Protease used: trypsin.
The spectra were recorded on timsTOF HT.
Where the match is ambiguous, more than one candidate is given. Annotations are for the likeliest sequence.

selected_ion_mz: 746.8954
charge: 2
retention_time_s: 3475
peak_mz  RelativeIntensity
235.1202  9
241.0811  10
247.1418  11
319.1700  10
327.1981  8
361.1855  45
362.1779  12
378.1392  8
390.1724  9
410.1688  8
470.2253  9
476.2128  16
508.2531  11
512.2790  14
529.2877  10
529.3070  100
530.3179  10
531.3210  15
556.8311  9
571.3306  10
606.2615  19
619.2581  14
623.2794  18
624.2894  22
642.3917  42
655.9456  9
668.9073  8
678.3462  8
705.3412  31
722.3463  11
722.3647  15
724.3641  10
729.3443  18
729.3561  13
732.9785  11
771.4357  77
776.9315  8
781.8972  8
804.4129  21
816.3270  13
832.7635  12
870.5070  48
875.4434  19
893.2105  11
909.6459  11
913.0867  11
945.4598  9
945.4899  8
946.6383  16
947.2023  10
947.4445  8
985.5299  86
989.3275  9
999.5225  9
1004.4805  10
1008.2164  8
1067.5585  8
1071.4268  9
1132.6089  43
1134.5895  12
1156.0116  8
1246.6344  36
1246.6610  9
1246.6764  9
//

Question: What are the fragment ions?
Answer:
| m/z | ion |
|---|---|
| 319.1700 | y3 |
| 529.3070 | y5 |
| 642.3917 | y6 |
| 771.4357 | y7 |
| 870.5070 | y8 |
| 985.5299 | y9 |
| 1132.6089 | y10 |
| 1246.6344 | y11 |
| 247.1418 | b2 |
| 361.1855 | b3 |
| 508.2531 | b4 |
| 623.2794 | b5 |
| 722.3463 | b6 |
| 512.2790 | y5-NH3 |
| 606.2615 | b5-NH3 |
| 947.4445 | b8-NH3 |
| 476.2128 | internal VNFD |

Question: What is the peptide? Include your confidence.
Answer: {"FVNFDVELPLSGR": 0.99}

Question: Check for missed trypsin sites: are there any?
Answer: There are none.

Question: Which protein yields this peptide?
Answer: 4-hydroxybutyrate--CoA ligase 2 (NEF87_001966, A0ABY6HQH4), residues 506 to 518.

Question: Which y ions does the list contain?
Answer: y3, y5, y6, y7, y8, y9, y10 and y11.

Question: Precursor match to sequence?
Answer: Calc. m/z 746.8934, error +2.7 ppm.